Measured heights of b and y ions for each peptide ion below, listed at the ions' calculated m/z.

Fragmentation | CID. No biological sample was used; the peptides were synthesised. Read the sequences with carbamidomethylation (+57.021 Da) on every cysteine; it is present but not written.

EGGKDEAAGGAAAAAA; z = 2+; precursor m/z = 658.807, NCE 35
232.129 = 2 [y3]
303.166 = 2 [y4]
372.188 = 2 [b4]
374.203 = 3 [y5]
445.241 = 2 [y6]
472.209 = 3 [b11²⁺]
487.215 = 4 [b5]
502.262 = 2 [y7]
507.728 = 6 [b12²⁺]
543.247 = 44 [b13²⁺]
559.283 = 13 [y8]
565.775 = 5 [y14²⁺]
578.765 = 100 [b14²⁺]
594.286 = 7 [y15²⁺]
614.284 = 92 [b15²⁺]
616.257 = 5 [b6]
630.321 = 10 [y9]
687.294 = 11 [b7]
701.358 = 4 [y10]
758.332 = 19 [b8]
815.353 = 5 [b9]
830.400 = 5 [y11]
872.374 = 3 [b10]
943.412 = 9 [b11]
945.427 = 2 [y12]
1014.449 = 9 [b12]
1085.486 = 13 [b13]
1156.523 = 4 [b14]

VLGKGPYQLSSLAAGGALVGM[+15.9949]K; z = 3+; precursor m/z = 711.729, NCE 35
270.181 = 2 [b3]
276.679 = 1 [b6²⁺]
294.148 = 4 [y2]
351.170 = 25 [y3]
374.705 = 1 [y8²⁺]
398.276 = 3 [b4]
410.223 = 2 [y9²⁺]
422.240 = 2 [b8²⁺]
445.742 = 4 [y10²⁺]
450.238 = 24 [y4]
455.298 = 2 [b5]
478.782 = 2 [b9²⁺]
502.284 = 3 [y11²⁺]
522.298 = 3 [b10²⁺]
545.800 = 2 [y12²⁺]
552.350 = 2 [b6]
563.322 = 15 [y5]
565.814 = 4 [b11²⁺]
589.316 = 4 [y13²⁺]
622.356 = 18 [b12²⁺]
634.359 = 16 [y6]
645.858 = 3 [y14²⁺]
657.874 = 20 [b13²⁺]
691.381 = 66 [y7]
693.393 = 100 [b14²⁺]
715.414 = 2 [b7]
721.904 = 6 [b15²⁺]
748.402 = 88 [y8]
750.414 = 24 [b16²⁺]
785.933 = 24 [b17²⁺]
791.419 = 2 [y16²⁺]
819.439 = 42 [y9]
839.945 = 4 [y17²⁺]
842.475 = 44 [b18²⁺]
843.472 = 24 [b8]
868.456 = 5 [y18²⁺]
890.476 = 37 [y10]
892.009 = 43 [b19²⁺]
920.520 = 18 [b20²⁺]
932.503 = 5 [y19²⁺]
956.556 = 5 [b9]
961.014 = 5 [y20²⁺]
994.038 = 34 [b21²⁺]
1003.560 = 6 [y11]
1017.556 = 2 [y21²⁺]
1043.588 = 3 [b10]
1090.593 = 3 [y12]
1130.620 = 3 [b11]
1177.625 = 1 [y13]
1243.704 = 1 [b12]

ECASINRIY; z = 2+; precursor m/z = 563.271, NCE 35
182.081 = 37 [y1]
290.081 = 11 [b2]
295.165 = 16 [y2]
339.700 = 4 [y5²⁺]
361.118 = 6 [b3]
383.216 = 1 [y6²⁺]
416.193 = 19 [b7²⁺]
418.735 = 4 [y7²⁺]
448.150 = 5 [b4]
451.266 = 21 [y3]
472.735 = 100 [b8²⁺]
498.750 = 4 [y8²⁺]
675.277 = 1 [b6]
678.393 = 30 [y5]
765.425 = 42 [y6]
831.378 = 12 [b7]
836.462 = 34 [y7]
944.462 = 24 [b8]